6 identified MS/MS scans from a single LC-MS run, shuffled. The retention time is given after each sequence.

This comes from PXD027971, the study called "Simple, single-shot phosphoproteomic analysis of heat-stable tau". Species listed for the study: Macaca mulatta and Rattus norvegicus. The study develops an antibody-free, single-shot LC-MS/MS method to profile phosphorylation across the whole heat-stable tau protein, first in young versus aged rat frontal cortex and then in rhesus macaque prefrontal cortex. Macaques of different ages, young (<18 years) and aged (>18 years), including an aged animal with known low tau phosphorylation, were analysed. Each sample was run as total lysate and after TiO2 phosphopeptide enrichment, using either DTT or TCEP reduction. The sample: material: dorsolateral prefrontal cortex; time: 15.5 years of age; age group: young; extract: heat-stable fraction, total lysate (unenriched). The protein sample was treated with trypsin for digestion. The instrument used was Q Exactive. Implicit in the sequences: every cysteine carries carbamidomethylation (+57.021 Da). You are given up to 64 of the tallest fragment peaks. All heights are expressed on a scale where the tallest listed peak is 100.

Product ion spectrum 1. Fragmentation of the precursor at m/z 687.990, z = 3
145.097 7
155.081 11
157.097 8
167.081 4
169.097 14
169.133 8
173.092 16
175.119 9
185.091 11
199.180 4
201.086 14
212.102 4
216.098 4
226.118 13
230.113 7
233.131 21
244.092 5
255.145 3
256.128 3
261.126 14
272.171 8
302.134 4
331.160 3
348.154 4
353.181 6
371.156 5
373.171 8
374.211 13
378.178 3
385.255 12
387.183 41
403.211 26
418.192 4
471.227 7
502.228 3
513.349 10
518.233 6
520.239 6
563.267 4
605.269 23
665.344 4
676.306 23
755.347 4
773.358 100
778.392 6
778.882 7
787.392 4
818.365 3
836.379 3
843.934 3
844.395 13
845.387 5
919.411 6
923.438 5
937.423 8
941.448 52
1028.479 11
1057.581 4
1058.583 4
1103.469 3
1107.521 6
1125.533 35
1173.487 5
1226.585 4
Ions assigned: 175.119 is y1, 272.171 is y2, 403.211 is y3, 518.233 is y4, 605.269 is y5, 676.306 is y6, 773.358 is y7, 387.183 is y7^2, 844.395 is y8, 941.448 is y9, 471.227 is y9^2, 1028.479 is y10, 1125.533 is y11, 563.267 is y11^2, 1226.585 is y12, 173.092 is b2, 373.171 is b4, 520.239 is b5, 836.379 is b8, 937.423 is b9, 255.145 is y2-NH3, 755.347 is y7-H2O, 378.178 is y7-H2O^2, 923.438 is y9-H2O, 1107.521 is y11-H2O, 155.081 is b2-H2O, 226.118 is b3-H2O, 502.228 is b5-H2O, 818.365 is b8-H2O, 919.411 is b9-H2O, 145.097 is a2, 157.097 is internal PS-CO, 167.081 is internal PS-H2O, 169.097 is internal PA, 185.091 is internal PS, 201.086 is internal AE, 212.102 is internal TQ-H2O, 230.113 is internal TQ, 256.128 is internal SPA, 302.134 is internal TAE, 331.160 is internal TQT, 348.154 is internal AEF, 353.181 is internal PSPA, 371.156 is internal PASD, 418.192 is internal STQT
Possible peptides: {"ATAEFSTQTPSPAPASDMPR": "99%"}
Retention time: 85.5 min

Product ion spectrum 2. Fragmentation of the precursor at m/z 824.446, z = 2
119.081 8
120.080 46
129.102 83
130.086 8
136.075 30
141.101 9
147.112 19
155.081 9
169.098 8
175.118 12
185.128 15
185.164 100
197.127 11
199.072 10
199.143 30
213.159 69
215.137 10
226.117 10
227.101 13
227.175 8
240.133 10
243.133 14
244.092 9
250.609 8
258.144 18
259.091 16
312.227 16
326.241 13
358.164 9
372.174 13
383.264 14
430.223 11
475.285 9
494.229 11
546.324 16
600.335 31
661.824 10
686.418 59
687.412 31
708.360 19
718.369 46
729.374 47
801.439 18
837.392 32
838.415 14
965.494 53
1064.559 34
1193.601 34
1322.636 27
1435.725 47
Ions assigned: 147.112 is y1, 494.229 is y4, 708.360 is y6, 837.392 is y7, 965.494 is y8, 1064.559 is y9, 1193.601 is y10, 1322.636 is y11, 661.824 is y11^2, 1435.725 is y12, 718.369 is y12^2, 213.159 is b2, 326.241 is b3, 129.102 is y1-H2O, 130.086 is y1-NH3, 258.144 is y2-H2O, 185.164 is a2, 197.127 is internal TL-H2O, 215.137 is internal TL, 227.175 is internal IL, 243.133 is internal LE, 259.091 is internal EE, 372.174 is internal LEE
Possible peptides: {"VILEEVKETLSMEK": "99%"}
Retention time: 134.0 min

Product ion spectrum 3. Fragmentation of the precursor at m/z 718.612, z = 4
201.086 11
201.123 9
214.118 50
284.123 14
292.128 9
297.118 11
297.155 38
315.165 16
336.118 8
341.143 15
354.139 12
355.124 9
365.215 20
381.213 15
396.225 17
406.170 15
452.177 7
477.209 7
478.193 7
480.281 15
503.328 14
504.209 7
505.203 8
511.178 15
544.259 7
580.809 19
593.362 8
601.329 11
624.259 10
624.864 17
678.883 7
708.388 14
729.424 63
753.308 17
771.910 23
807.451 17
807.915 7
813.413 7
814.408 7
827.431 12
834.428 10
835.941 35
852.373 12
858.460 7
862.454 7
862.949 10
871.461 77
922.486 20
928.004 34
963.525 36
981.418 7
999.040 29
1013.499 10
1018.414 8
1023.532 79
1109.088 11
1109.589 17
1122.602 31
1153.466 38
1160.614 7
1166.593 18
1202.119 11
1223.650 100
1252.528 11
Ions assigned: 503.328 is y4, 729.424 is y6, 365.215 is y6^2, 858.460 is y7, 678.883 is y11^2, 771.910 is y13^2, 835.941 is y14^2, 871.461 is y15^2, 928.004 is y16^2, 963.525 is y17^2, 999.040 is y18^2, 1109.088 is y20^2, 1166.593 is y21^2, 1202.119 is y22^2, 201.086 is b2, 827.431 is y14-NH3^2, 862.454 is y15-H2O^2, 862.949 is y15-NH3^2, 297.118 is b3-H2O, 354.139 is b4-H2O, 355.124 is b4-NH3, 452.177 is b5-NH3, 284.123 is internal PAD, 292.128 is internal GYA, 336.118 is internal DGY, 341.143 is internal GPAD, 504.209 is internal PADGY, 1109.589 is y20^2+i
Possible peptides: {"EANGPADGYAAIAQADRLTQEPESIRK": "99%"}
Retention time: 128.4 min

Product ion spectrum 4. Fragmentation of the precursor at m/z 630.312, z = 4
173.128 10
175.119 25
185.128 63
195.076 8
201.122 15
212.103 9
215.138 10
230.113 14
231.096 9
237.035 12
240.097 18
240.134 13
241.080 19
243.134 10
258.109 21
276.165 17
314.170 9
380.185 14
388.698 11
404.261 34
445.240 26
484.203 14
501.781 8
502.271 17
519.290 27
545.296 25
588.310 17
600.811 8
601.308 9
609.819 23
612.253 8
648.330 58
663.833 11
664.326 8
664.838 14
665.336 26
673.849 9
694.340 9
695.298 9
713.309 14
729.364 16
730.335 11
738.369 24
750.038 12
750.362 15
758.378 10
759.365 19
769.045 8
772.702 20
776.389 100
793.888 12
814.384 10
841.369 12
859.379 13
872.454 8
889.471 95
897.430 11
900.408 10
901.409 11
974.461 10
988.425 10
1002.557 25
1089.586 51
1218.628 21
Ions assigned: 175.119 is y1, 276.165 is y2, 404.261 is y3, 519.290 is y4, 648.330 is y5, 776.389 is y6, 388.698 is y6^2, 889.471 is y7, 445.240 is y7^2, 1002.557 is y8, 501.781 is y8^2, 1089.586 is y9, 545.296 is y9^2, 1218.628 is y10, 609.819 is y10^2, 673.849 is y11^2, 738.369 is y12^2, 974.461 is y16^2, 185.128 is b2, 314.170 is b3, 758.378 is y6-H2O, 759.365 is y6-NH3, 380.185 is y6-NH3^2, 872.454 is y7-NH3, 600.811 is y10-H2O^2, 601.308 is y10-NH3^2, 664.838 is y11-H2O^2, 665.336 is y11-NH3^2, 729.364 is y12-H2O^2, 793.888 is y13-NH3^2, 897.430 is b8-H2O, 173.128 is internal SL-CO, 201.122 is internal SL, 212.103 is internal QT-H2O, 215.138 is internal LE-CO, 230.113 is internal QT, 240.097 is internal QE-H2O, 243.134 is internal LE, 258.109 is internal QE
Possible peptides: {"ALEEKDQTQEQESLLQEDKTR": "99%"}
Retention time: 82.8 min

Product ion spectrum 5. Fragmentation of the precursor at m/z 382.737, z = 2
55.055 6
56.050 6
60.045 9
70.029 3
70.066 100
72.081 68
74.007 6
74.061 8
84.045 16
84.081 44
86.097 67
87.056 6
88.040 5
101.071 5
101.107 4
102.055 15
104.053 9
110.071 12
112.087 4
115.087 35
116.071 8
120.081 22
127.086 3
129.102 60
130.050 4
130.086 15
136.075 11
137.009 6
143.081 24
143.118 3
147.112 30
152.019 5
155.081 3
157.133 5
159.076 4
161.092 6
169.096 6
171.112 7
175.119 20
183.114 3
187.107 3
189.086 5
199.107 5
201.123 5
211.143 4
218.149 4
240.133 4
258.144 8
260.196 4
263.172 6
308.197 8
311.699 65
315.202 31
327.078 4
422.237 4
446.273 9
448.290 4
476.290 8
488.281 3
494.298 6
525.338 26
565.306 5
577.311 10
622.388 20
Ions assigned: 147.112 is y1, 218.149 is y2, 315.202 is y3, 525.338 is y5, 263.172 is y5^2, 622.388 is y6, 311.699 is y6^2, 143.081 is b2, 240.133 is b3, 129.102 is y1-H2O, 130.086 is y1-NH3, 201.123 is y2-NH3, 115.087 is a2, 169.096 is internal AP, 211.143 is internal PL, 308.197 is internal PPL, 70.066 is P immonium, 84.081 is K-NH3 immonium, 86.097 is L/I immonium, 101.107 is K immonium
Possible peptides: {"AAPPLPAK": "95%"}
Retention time: 43.6 min

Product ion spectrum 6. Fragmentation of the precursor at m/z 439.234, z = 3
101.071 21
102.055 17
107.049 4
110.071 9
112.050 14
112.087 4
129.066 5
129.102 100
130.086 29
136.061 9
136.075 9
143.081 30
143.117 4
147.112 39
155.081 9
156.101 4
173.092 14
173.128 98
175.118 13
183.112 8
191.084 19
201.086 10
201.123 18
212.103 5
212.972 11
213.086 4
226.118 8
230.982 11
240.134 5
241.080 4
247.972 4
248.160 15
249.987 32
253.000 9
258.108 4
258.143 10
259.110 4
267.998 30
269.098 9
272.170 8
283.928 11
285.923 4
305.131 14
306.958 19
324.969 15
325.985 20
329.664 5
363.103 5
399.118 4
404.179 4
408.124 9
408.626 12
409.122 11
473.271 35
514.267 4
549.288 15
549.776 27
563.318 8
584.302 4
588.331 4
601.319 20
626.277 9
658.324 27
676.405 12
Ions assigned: 147.112 is y1, 248.160 is y2, 473.271 is y4, 201.123 is b2, 129.102 is y1-H2O, 130.086 is y1-NH3, 584.302 is y5-NH3, 549.776 is y9-NH3^2, 183.112 is b2-H2O, 173.128 is a2, 101.071 is Q immonium, 102.055 is E immonium
Possible peptides: {"TVQEEKQPQTK": "99%"}
Retention time: 25.3 min